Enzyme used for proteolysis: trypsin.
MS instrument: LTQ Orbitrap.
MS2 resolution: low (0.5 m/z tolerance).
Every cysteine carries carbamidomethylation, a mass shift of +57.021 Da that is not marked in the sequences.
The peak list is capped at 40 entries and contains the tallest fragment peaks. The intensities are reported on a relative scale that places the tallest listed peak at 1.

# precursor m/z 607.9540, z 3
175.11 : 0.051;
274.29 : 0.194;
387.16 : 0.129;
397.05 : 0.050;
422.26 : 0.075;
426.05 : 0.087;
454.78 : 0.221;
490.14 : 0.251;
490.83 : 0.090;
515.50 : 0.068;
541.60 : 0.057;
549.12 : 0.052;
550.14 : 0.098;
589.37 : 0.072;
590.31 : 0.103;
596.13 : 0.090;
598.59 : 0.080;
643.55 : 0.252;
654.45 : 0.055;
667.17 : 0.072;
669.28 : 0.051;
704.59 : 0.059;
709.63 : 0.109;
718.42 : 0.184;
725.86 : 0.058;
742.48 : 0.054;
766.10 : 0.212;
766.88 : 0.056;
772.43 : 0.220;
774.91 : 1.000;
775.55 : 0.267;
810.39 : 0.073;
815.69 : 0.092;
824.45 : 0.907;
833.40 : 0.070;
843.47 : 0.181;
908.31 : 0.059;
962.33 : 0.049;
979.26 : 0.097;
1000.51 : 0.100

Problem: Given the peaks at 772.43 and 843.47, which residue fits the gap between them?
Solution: Delta = 71.04; match: alanine (A) (residue mass 71.04).

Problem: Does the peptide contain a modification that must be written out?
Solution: Yes. To be listed: phosphorylation on S3.

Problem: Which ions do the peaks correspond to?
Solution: 175.11 is y1 +R, 274.29 is y2 +V, 387.16 is y3 +L, 515.50 is y4 +Q, 643.55 is y5 +Q, 772.43 is y6 +E, 843.47 is y7 +A, 422.26 is y7++, 550.14 is y10++ +QGA, 908.31 is b8, 454.78 is b8++, 979.26 is b9 +A, 490.14 is b9++, 590.31 is b11++ +AE, 654.45 is b12++ +Q, 718.42 is b13++ +Q, 774.91 is b14++ +L, 824.45 is b15++ +V, 833.40 is b7-H2O, 810.39 is b8-H3PO4, 962.33 is b9-NH3, 669.28 is b13-H3PO4++, 725.86 is b14-H3PO4++, 766.10 is b14-H2O++, 775.55 is b15-H3PO4++

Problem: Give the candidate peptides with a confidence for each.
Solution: QAS[+79.9663]LDQQGAAEQQLVR
Est. probability: 99%

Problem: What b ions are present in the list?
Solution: b8, b9, b11, b12, b13, b14 and b15.

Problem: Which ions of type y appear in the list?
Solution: y1, y2, y3, y4, y5, y6, y7 and y10.

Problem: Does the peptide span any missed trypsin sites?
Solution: None present.